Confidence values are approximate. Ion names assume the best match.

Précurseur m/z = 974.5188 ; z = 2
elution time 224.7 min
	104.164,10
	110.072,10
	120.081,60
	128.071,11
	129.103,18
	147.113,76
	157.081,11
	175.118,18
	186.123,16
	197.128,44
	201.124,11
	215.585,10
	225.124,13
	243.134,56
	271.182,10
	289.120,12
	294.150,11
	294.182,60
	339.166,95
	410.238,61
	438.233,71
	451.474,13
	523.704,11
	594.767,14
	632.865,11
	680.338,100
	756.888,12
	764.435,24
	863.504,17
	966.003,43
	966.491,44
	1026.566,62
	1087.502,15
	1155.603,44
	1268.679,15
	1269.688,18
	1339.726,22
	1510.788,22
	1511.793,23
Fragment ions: 120.081: imm. F, 129.103: y1-H2O, 147.113: y1, 197.128: a2, 225.124: b2, 243.134: int LE, 294.182: y2, 339.166: b3, 410.238: a4, 438.233: b4, 680.338: b7, 764.435: y6, 863.504: y7, 966.003: parent-NH3^2, 1026.566: y8, 1155.603: y9, 1268.679: y10, 1269.688: y10 13C, 1339.726: y11, 1510.788: y13, 1511.793: y13 13C
First choice: (-17.03)-QINVGNALEYVSRNIFK
How sure: secure
Alternatives: none close
PTMs: cyclisation to pyroglutamate on the N-terminus | Molecular formula: C88H138N24O26 | Intensity explained: 79% | From protein: Collagen alpha-3(VI) chain (COL6A3, P12111) | Residues: 1309-1325 | Order not shown by the fragments: Q1-I2, G5-N6, S12-I15

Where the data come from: Derived from Homo sapiens. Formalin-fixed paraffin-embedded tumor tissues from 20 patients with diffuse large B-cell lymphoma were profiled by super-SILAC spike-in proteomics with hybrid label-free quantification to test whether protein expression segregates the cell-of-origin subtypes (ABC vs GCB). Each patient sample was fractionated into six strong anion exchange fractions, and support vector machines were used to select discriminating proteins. The digesting enzyme was trypsin. Fragmentation = HCD.